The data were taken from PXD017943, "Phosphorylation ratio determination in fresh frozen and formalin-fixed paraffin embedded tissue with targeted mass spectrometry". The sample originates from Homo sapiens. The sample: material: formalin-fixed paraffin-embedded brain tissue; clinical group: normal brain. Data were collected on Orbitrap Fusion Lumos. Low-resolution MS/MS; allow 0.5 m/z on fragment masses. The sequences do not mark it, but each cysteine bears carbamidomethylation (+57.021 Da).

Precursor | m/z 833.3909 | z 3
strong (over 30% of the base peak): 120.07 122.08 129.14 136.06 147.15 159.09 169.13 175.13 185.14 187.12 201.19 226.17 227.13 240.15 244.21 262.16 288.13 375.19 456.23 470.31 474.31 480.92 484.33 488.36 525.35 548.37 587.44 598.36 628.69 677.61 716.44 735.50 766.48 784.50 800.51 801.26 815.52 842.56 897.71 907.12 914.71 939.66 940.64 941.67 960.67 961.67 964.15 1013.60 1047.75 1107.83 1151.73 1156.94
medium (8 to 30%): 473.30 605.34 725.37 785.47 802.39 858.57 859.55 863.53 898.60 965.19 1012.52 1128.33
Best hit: VSGDDVIEKDS[Phospho]PESPFEVIIDK (prob. 80%); alternatively VSGDDVIEKDSPES[Phospho]PFEVIIDK (prob. 20%)
Protein's organism: Homo sapiens
Measured neutral mass: 2497.151 Da
Fragment matches (top candidate):
147.15	y1
262.16	y2
375.19	y3
488.36	y4
587.44	y5
716.44	y6
863.53	y7
960.67	y8
1047.75	y9
842.56	y14^2
907.12	y15^2
1128.33	y19^2
1156.94	y20^2
187.12	b2
244.21	b3
474.31	b5
815.52	b8
129.14	y1-H2O
169.13	b2-H2O
226.17	b3-H2O
456.23	b5-H2O
677.61	b13-H3PO4^2
159.09	a2
120.07	immonium F
961.67	y8 13C